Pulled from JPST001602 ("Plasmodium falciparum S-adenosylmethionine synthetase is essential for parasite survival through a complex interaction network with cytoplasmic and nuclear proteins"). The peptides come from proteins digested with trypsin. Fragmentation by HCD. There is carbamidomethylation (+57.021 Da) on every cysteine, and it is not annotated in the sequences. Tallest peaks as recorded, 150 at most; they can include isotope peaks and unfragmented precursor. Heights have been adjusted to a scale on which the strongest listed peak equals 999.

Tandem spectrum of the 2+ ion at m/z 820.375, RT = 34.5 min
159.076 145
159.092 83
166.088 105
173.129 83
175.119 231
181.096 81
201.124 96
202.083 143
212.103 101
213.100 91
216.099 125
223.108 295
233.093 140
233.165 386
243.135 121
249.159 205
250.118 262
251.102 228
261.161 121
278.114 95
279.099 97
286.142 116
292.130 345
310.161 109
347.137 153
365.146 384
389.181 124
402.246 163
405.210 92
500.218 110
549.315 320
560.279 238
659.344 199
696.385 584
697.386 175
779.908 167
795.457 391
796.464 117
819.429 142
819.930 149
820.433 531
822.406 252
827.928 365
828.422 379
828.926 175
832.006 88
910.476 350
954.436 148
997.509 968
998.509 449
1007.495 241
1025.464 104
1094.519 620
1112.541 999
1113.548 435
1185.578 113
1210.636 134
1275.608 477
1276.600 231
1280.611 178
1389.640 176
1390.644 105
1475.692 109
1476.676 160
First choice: YSNYDSDVFFNIR, probability 0.99
Mods: none
Monoisotopic mass: 1638.7314 Da
Bonds covered: 11 of 12
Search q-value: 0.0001
Precursor neutral mass: 1638.735 Da
Peak identities:
175.119  y1+
402.246  y3+
549.315  y4+
696.385  y5+
795.457  y6+
910.476  y7+
997.509  y8+
1112.541  y9+
1275.608  y10+
1389.640  y11+
1476.676  y12+
251.102  b2+
365.146  b3+
1094.519  y9-H2O+
233.093  b2-H2O+
347.137  b3-H2O+
223.108  a2+
202.083  int(SN)
250.118  int(NY-CO)
278.114  int(NY)
279.099  int(YD)
697.386  y5+ iso1
796.464  y6+ iso1
998.509  y8+ iso1
1113.548  y9+ iso1
1276.600  y10+ iso1
1390.644  y11+ iso1